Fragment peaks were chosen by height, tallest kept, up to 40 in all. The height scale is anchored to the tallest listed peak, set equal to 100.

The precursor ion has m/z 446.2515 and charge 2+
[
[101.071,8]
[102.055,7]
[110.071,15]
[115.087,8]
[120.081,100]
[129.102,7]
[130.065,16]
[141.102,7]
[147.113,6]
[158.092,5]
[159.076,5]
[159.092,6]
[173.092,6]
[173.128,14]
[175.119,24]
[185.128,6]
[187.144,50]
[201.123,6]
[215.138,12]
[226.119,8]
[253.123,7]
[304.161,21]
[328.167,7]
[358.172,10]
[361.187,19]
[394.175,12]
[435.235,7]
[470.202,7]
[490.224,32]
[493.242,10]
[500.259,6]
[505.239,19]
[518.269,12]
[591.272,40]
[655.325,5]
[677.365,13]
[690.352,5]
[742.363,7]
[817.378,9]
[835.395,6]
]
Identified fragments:
| m/z | ion |
|---|---|
| 147.113 | y(1) |
| 394.175 | y(3) |
| 493.242 | y(4) |
| 677.365 | y(6) |
| 215.138 | b(2) |
| 129.102 | y(1)-H2O |
| 187.144 | a(2) |
Top hit: TLAIVC[Carbamidomethyl]SK (99%)
Modified residues: carbamidomethylation on C6 | Molecular formula: C38H70N10O12S | Mass error: -1.2 ppm | Backbone bonds with an ion: 4 of 7 | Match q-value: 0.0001 | Taxon: Cupriavidus metallidurans | Observed mass: 890.488 Da

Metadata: Species of origin: Cupriavidus metallidurans CH34. Ultrasonication, ultracentrifugation into soluble and membrane fractions, SP3 digestion with trypsin/Lys-C, C18 cleanup; 180 min nanoLC gradient, Orbitrap Exploris 480 with FAIMS, label-free. Sample details: medium: Tris-buffered mineral salt medium with sodium gluconate. Cleaved with trypsin. Setup: Orbitrap Exploris 480, HCD.